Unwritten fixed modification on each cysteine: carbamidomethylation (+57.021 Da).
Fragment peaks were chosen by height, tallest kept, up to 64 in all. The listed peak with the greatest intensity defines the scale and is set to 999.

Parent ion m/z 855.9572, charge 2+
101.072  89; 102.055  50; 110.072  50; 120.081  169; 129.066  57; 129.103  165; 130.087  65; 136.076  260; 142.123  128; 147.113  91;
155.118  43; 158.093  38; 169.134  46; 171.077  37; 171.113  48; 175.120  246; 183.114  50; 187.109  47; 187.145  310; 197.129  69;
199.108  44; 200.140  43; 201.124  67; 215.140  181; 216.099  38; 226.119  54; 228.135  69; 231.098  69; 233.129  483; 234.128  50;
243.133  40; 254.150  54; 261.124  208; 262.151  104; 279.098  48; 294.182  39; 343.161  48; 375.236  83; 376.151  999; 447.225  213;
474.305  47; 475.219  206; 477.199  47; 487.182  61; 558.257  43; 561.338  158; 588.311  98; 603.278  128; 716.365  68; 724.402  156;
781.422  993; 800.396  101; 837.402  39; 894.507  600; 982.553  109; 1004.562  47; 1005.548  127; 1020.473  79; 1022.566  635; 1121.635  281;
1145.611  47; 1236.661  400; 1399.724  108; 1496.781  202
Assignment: ITPYDVQLGYSVLSR
Confidence: very high, 99%
Modifications: none; Molecular formula: C78H123N19O24; Explained intensity: 80%; Backbone bonds with an ion: 13 of 14; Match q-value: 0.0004; Taxon: Homo sapiens; Neutral mass: 1709.900 Da; Order taken from the database: I1-T2
Peak annotations: 175.120 (y1), 262.151 (y2), 375.236 (y3), 474.305 (y4), 561.338 (y5), 724.402 (y6), 781.422 (y7), 894.507 (y8), 1022.566 (y9), 1121.635 (y10), 1236.661 (y11), 1399.724 (y12), 1496.781 (y13), 215.140 (b2), 158.093 (y1-NH3), 1004.562 (y9-H2O), 1005.548 (y9-NH3), 197.129 (b2-H2O), 294.182 (b3-H2O), 187.145 (a2), 171.113 (LG internal), 183.114 (LS-H2O internal), 187.109 (SV internal), 199.108 (TP internal), 200.140 (VQ-CO internal), 201.124 (LS internal), 228.135 (VQ internal), 233.129 (PY-CO internal), 261.124 (PY internal), 279.098 (YD internal), 343.161 (DVQ internal), 376.151 (PYD internal), 475.219 (PYDV internal), 477.199 (TPYD internal), 603.278 (PYDVQ internal), 716.365 (PYDVQL internal), 101.072 (Imm-Q), 136.076 (Imm-Y)

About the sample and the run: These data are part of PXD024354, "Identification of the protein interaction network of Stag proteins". The biological source of the sample is Homo sapiens. Sample details: strain: HCT116 RAD21-mAID-mClover OsTIR1; material: chromatin-bound protein immunoprecipitate. The enzyme used for digestion was trypsin. MS/MS acquired on Q Exactive. Fragments with a clear isotope pattern were recalculated as singly charged ions.